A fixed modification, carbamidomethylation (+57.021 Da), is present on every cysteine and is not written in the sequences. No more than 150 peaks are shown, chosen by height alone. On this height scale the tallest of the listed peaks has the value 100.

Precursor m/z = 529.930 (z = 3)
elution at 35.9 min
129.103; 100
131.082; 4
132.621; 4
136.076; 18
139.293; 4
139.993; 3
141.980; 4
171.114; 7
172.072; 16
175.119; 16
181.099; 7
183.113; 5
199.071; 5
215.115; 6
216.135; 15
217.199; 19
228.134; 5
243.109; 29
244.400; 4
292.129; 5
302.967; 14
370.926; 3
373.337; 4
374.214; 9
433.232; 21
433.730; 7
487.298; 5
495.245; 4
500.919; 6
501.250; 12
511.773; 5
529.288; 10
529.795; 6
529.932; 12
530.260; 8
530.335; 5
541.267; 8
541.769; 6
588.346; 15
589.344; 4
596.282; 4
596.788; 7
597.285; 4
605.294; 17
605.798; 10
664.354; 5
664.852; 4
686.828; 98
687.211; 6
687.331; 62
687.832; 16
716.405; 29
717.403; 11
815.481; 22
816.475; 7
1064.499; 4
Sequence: SKYQTDLYERER
Probability correct: 90%
Competing matches: n/a
Molecular formula: C68H106N20O24; Backbone bonds with an ion: 6 of 11; Protein: Peptidyl-prolyl cis-trans isomerase-like 4 (PPIL4, Q8WUA2); Observed mass: 1586.768 Da; Order taken from the database: T5-D6, L7-E11
Peak labels: 136.076 [imm. Y]; 175.119 [y1]; 181.099 [b3-H2O²⁺]; 216.135 [b2]; 433.232 [y6²⁺]; 433.730 [y6²⁺ isotope]; 500.919 [y11³⁺]; 529.932 [parent³⁺]; 541.267 [y8²⁺]; 541.769 [y8²⁺ isotope]; 596.788 [y9-NH3²⁺]; 597.285 [y9-NH3²⁺ isotope]; 605.294 [y9²⁺]; 605.798 [y9²⁺ isotope]; 686.828 [y10²⁺]; 687.331 [y10²⁺ isotope]; 687.832 [y10²⁺ 2nd isotope]; 1064.499 [y8-NH3]
Apparently also in the isolation window: NGAVQTIAQR, charge 2, m/z 529.29; its peaks: 172.072 [b2]; 243.109 [b3]; 374.214 [y3]; 487.298 [y4]; 588.346 [y5]; 716.405 [y6]

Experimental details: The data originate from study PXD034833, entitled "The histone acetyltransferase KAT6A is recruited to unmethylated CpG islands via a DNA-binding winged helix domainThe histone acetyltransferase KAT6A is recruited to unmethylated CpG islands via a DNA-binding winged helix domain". The sample comes from Homo sapiens. The sample: strain: HEK293; material: cells; extract: FLAG immunoprecipitation. The digest was prepared with trypsin. Measured on Q Exactive HF (HCD).